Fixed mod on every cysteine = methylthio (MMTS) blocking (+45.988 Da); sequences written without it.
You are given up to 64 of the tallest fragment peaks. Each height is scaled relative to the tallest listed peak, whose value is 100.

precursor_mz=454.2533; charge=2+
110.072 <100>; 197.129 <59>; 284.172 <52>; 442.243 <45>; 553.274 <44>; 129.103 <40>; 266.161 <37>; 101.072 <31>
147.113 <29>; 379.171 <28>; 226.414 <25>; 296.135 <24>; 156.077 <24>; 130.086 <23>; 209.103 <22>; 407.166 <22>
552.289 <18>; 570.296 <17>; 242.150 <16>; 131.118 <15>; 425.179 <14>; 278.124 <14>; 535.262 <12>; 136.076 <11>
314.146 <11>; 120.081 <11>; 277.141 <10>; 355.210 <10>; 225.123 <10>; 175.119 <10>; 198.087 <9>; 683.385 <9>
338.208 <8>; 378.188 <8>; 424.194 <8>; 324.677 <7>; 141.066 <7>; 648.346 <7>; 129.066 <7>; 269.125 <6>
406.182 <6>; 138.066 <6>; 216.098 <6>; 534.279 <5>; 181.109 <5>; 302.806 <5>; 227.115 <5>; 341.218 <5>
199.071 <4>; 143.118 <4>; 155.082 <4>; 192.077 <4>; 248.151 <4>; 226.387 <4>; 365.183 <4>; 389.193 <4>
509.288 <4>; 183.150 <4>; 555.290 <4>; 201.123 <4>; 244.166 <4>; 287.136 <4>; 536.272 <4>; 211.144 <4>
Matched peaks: 147.11: y1, 284.17: y2, 355.21: y3, 442.24: y4, 570.30: y5, 683.39: y6, 225.12: b2, 338.21: b3, 129.10: y1-H2O, 130.09: y1-NH3, 266.16: y2-H2O, 552.29: y5-H2O, 553.27: y5-NH3, 277.14: y5-NH3^2+, 536.27: b5-NH3, 197.13: a2, 181.11: int. AH-CO, 198.09: int. QS-H2O, 209.10: int. AH, 216.10: int. QS, 242.15: int. LQ, 269.13: int. QSA-H2O, 278.12: int. SAH-H2O, 287.14: int. QSA, 296.14: int. SAH, 424.19: int. QSAH, 101.07: imm(Q), 110.07: imm(H)
Candidate peptides:
  [Gln->pyro-Glu]-QLLQSAHK | 0.99
Modified residues: cyclisation to pyroglutamate on the N-terminus
Chemical formula: C40H66N12O12
Theoretical neutral mass: 906.4923 Da
Precursor error: -0.3 ppm
Explained intensity: 68%
Backbone bonds with an ion: 6 of 7
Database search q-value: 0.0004
From protein: Anamorsin (CIAPIN1, Q6FI81)
Location: 49-56
Protein's organism: Homo sapiens
Neutral mass: 906.492 Da
Residues the ladder does not order: Q1-L2

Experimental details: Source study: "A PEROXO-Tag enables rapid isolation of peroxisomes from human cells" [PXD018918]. Source species: Homo sapiens. Sample conditions: strain: HEK293T; material: whole-cell lysate; extract: none (whole-cell digest); pool: Control-PEROXO and HA-PEROXO cells combined, high pH fractionated. Enzymatic digestion was performed using trypsin. Analysis was carried out on Q Exactive HF-X.